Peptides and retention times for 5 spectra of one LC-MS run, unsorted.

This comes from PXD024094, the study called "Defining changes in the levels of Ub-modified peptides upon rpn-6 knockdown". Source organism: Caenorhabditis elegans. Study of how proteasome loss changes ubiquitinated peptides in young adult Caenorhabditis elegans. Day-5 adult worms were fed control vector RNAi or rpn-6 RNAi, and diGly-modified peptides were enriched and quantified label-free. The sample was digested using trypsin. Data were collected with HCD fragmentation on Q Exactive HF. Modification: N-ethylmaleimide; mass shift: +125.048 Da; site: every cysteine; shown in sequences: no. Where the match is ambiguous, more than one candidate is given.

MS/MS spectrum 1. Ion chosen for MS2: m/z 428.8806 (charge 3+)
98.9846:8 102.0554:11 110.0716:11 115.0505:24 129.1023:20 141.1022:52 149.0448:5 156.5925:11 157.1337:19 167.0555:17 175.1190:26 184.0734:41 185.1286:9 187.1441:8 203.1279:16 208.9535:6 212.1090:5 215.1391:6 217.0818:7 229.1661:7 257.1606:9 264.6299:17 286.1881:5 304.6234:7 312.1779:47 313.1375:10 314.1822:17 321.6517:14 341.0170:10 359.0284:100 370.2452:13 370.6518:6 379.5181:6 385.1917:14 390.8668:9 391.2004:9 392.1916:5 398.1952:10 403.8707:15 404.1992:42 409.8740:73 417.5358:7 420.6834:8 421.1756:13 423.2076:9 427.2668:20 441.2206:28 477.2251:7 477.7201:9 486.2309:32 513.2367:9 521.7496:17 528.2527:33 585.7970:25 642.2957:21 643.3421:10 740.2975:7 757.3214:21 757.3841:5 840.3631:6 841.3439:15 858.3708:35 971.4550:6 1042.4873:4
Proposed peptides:
  K(gg)AITDNSEHR (prob. 99%)
Peaks accounted for: y(1) 175.1190, y(2) 312.1779, y(2)^2 156.5925, y(3) 441.2206, y(4) 528.2527, y(4)^2 264.6299, y(5) 642.2957, y(5)^2 321.6517, y(6) 757.3214, y(7) 858.3708, y(8) 971.4550, y(8)^2 486.2309, y(9) 1042.4873, y(9)^2 521.7496, b(2) 314.1822, b(3) 427.2668, b(5) 643.3421, b(6) 757.3841, y(3)-18^2 212.1090, y(5)-17^2 313.1375, y(6)-17 740.2975, y(6)-17^2 370.6518, y(7)-18 840.3631, y(7)-17 841.3439, y(7)-18^2 420.6834, y(7)-17^2 421.1756, y(8)-18^2 477.2251, y(8)-17^2 477.7201, y(9)-17^2 513.2367, a(2) 286.1881, precursor-17^3 423.2076, int. AI-28 157.1337, int. AI 185.1286, int. IT-28 187.1441, int. IT 215.1391, int. TD 217.0818, immonium E 102.0554, immonium H 110.0716
Elution time: 11.3 minutes

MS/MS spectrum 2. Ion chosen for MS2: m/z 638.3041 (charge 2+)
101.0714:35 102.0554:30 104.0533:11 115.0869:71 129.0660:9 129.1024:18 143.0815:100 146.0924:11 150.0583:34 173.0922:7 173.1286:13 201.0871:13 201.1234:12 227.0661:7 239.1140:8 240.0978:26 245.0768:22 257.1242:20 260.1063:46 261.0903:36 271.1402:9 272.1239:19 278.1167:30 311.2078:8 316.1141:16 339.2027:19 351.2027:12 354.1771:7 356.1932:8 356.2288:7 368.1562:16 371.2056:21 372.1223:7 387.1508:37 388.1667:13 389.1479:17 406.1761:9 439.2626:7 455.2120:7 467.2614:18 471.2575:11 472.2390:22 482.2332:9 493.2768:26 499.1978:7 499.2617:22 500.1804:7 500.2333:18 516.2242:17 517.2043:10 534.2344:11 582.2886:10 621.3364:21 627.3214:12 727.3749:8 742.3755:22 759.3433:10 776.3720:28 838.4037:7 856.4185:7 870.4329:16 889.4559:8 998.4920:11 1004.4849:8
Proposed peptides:
  AAEDLK(gg)QQQM (prob. 99%)
Peaks accounted for: y(1) 150.0583, y(2) 278.1167, y(3) 406.1761, y(4) 534.2344, y(5) 776.3720, y(6) 889.4559, y(7) 1004.4849, b(2) 143.0815, b(3) 272.1239, b(4) 387.1508, b(5) 500.2333, b(6) 742.3755, b(7) 870.4329, b(8) 998.4920, y(2)-18 260.1063, y(2)-17 261.0903, y(3)-18 388.1667, y(3)-17 389.1479, y(4)-18 516.2242, y(4)-17 517.2043, y(5)-17 759.3433, a(2) 115.0869, a(5) 472.2390, int. AE-28 173.0922, int. AE 201.0871, int. ED-18 227.0661, int. ED 245.0768, int. QQ 257.1242, int. AED 316.1141, int. LK(gg) 356.2288, int. K(gg)Q 371.2056, int. DLK(gg) 471.2575, int. K(gg)QQ 499.2617, int. K(gg)QQQ 627.3214, immonium Q 101.0714, immonium E 102.0554, immonium M 104.0533
Elution time: 31.0 minutes

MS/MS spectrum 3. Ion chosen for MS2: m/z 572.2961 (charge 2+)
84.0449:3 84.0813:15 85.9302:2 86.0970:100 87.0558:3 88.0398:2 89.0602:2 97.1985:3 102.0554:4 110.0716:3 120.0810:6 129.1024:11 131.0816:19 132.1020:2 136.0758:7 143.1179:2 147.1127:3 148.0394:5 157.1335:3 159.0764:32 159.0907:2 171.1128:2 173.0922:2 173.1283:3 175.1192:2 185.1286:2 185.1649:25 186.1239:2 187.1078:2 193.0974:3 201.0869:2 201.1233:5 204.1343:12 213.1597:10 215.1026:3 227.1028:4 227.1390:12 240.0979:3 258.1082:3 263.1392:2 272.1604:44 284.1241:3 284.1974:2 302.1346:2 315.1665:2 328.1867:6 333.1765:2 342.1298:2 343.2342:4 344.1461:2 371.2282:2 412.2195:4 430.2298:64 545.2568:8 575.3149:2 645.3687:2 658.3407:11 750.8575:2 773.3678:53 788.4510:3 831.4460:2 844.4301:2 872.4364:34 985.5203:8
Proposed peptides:
  SALVDLDPEGK (prob. 99%)
Peaks accounted for: y(1) 147.1127, y(2) 204.1343, y(3) 333.1765, y(4) 430.2298, y(5) 545.2568, y(6) 658.3407, y(7) 773.3678, y(8) 872.4364, y(9) 985.5203, b(2) 159.0764, b(3) 272.1604, b(4) 371.2282, y(1)-18 129.1024, y(2)-18 186.1239, y(2)-17 187.1078, y(3)-18 315.1665, y(4)-18 412.2195, a(2) 131.0816, a(4) 343.2342, int. AL-28 157.1335, int. AL 185.1286, int. LV-28 185.1649, int. LV 213.1597, int. VD 215.1026, int. PE 227.1028, int. PEG 284.1241, int. ALV 284.1974, int. LVD 328.1867, int. DPE 342.1298, int. DLD 344.1461, immonium E-18 84.0449, immonium K-17 84.0813, immonium L/I 86.0970, immonium D 88.0398, immonium E 102.0554
Elution time: 55.0 minutes

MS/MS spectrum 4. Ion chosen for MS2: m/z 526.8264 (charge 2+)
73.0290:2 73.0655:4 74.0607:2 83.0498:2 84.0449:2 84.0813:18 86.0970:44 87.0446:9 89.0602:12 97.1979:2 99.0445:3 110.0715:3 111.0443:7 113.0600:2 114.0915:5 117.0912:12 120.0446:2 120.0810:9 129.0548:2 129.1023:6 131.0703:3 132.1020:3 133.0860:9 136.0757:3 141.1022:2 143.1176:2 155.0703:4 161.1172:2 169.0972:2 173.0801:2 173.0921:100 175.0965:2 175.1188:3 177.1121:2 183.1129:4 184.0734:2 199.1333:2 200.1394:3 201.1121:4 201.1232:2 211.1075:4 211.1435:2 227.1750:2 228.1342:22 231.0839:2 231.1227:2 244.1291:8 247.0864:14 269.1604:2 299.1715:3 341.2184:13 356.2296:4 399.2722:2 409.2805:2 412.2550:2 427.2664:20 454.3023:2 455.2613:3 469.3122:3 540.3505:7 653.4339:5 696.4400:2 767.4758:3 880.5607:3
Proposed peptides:
  LNLLK(gg)LAPG (prob. 95%)
Peaks accounted for: y(2) 173.0921, y(3) 244.1291, b(2) 228.1342, b(3) 341.2184, b(4) 454.3023, b(5) 696.4400, b(7) 880.5607, b(2)-17 211.1075, a(2) 200.1394, int. AP-28 141.1022, int. AP 169.0972, int. LL 227.1750, int. LK(gg) 356.2296, int. K(gg)LA 427.2664, int. LLK(gg) 469.3122, int. LK(gg)LA 540.3505, immonium L/I 86.0970
Elution time: 73.0 minutes

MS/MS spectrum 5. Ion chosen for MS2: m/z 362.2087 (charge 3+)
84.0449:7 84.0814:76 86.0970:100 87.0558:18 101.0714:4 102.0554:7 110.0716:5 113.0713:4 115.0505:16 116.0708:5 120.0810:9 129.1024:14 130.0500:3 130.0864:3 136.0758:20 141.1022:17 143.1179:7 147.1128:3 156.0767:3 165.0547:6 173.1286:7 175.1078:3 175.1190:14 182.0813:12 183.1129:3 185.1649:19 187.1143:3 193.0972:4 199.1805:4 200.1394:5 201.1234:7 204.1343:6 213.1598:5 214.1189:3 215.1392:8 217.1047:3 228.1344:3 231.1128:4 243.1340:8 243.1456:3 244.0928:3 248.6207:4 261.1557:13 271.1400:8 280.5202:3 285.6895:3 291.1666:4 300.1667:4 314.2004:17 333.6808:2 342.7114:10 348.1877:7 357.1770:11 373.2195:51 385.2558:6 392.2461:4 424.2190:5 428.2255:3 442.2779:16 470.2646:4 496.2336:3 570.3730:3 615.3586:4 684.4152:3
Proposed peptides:
  IENLK(gg)PTR (prob. 95%)
Peaks accounted for: y(1) 175.1190, y(3) 373.2195, y(3)^2 187.1143, y(4) 615.3586, b(2) 243.1340, b(3) 357.1770, b(4) 470.2646, b(5)-17^2 348.1877, a(2) 215.1392, immonium E-18 84.0449, immonium L/I 86.0970, immonium N 87.0558, immonium E 102.0554
Elution time: 27.5 minutes